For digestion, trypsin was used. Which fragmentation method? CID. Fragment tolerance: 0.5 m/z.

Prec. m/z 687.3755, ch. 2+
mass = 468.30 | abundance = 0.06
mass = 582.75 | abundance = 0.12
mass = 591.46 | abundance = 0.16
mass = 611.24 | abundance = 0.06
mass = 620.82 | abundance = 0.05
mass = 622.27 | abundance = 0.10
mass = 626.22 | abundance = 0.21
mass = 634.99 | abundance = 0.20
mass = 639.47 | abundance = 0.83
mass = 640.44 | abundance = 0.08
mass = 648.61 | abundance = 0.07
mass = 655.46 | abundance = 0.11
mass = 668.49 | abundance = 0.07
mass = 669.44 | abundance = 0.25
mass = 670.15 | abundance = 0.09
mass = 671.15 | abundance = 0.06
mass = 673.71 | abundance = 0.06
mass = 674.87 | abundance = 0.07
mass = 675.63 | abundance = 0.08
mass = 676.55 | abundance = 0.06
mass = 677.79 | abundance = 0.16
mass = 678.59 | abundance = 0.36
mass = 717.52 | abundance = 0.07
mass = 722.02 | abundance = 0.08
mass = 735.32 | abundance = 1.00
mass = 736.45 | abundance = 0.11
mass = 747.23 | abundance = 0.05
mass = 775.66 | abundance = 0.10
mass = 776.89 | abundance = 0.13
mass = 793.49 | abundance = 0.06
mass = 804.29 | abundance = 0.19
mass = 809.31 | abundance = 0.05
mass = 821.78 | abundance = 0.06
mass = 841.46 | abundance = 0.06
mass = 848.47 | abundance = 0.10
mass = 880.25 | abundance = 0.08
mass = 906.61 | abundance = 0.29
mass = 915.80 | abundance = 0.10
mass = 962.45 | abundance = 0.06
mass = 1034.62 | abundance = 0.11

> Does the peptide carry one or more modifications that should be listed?
Yes, specifically oxidation on M12.

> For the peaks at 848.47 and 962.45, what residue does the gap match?
The distance between the peaks is 113.98, which fits the residue mass of asparagine (N), 114.04.

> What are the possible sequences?
KLGINLPGLGAM[+15.9949]SS (prob. 0.99)

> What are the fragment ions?
* 468.30 = y5
* 591.46 = b12²⁺
* 622.27 = b6-NH3
* 634.99 = b13²⁺
* 639.47 = b6
* 640.44 = b6 13C
* 678.59 = parent-H2O²⁺
* 735.32 = y8
* 793.49 = b8
* 848.47 = y9
* 906.61 = b9
* 962.45 = y10
* 1034.62 = b11

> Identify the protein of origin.
Mitochondrial import receptor subunit TOM70 (A0A8W8KPE4), residues 574 to 587 (other genes whose proteins hold it: 1).

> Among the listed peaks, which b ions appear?
b6, b8, b9, b11, b12 and b13.